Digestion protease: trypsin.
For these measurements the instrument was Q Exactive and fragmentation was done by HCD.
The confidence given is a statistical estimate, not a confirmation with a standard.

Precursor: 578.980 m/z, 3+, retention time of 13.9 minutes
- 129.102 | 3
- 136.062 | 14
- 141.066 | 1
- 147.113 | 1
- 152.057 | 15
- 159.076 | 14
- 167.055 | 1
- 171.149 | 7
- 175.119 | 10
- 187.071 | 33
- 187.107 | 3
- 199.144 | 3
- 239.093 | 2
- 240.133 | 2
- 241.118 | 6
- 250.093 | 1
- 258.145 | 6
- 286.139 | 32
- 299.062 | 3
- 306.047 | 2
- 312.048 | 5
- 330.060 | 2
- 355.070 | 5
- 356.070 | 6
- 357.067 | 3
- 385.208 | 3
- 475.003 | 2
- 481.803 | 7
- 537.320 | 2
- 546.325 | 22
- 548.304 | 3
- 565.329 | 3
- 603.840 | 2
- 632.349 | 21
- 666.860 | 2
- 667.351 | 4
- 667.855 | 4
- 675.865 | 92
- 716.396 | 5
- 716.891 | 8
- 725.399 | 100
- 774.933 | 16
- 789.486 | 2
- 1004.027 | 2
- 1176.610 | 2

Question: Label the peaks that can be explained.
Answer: 175.119 = y(1) +R, 565.329 = y(4) +PHR, 481.803 = y(8)^2, 546.325 = y(9)^2 +E, 603.840 = y(10)^2 +D, 632.349 = y(11)^2 +G, 675.865 = y(12)^2 +S, 725.399 = y(13)^2 +V, 774.933 = y(14)^2 +V, 187.071 = b(2) +DA, 286.139 = b(3) +V, 385.208 = b(4) +V, 548.304 = y(4)-NH3, 789.486 = y(6)-NH3, 537.320 = y(9)-H2O^2, 666.860 = y(12)-H2O^2, 667.351 = y(12)-NH3^2, 716.396 = y(13)-H2O^2, 716.891 = y(13)-NH3^2, 159.076 = a(2), 258.145 = a(3), 171.149 = internal VV-CO, 187.107 = internal VS, 199.144 = internal VV, 667.855 = y(12)-NH3^2 iso1

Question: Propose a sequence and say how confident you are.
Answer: DAVVSGDEGVIKPHRR
ID confidence: very high

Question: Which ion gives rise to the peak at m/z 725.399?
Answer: The ion y(13)^2 accounts for m/z 725.399: the last 13 residues (VSGDEGVIKPHRR), charge 2+.